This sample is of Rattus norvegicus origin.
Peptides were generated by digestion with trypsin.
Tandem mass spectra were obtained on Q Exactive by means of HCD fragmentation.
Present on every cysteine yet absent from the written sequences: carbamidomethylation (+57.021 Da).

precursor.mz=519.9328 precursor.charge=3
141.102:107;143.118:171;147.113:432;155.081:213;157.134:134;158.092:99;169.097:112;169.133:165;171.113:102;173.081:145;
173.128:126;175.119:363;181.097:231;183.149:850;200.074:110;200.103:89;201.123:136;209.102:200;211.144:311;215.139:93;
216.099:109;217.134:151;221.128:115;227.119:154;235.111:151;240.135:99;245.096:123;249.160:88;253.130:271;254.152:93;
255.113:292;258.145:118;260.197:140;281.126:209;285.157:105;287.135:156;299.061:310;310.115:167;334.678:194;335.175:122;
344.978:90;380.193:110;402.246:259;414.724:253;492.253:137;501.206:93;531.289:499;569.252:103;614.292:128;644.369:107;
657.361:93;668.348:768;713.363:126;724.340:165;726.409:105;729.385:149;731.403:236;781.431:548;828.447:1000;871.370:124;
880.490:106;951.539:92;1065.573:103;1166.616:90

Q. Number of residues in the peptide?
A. It has 13 residues.

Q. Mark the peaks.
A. 175.119 y1 +R, 402.246 y3 +VQ, 531.289 y4 +E, 668.348 y5 +H, 334.678 y5^2, 781.431 y6 +I, 951.539 y8 +AV, 1065.573 y9 +N, 245.096 b2 +M[Oxidation]P, 158.092 y1-NH3, 181.097 b2-CH4SO, 614.292 b6-CH4SO, 713.363 b7-CH4SO, 285.157 int. NAV, 287.135 int. TNA, 380.193 int. IHE

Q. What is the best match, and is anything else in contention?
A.
#1 M[Oxidation]PFTNAVIHEVQR, 0.99

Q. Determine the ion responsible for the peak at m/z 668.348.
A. The peak at m/z 668.348 belongs to y5, i.e. the last 5 residues (HEVQR), charge 1+.

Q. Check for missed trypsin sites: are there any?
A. No site was missed.

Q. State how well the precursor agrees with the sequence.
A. The theoretical m/z is 519.9329, which gives an error of -0.2 ppm.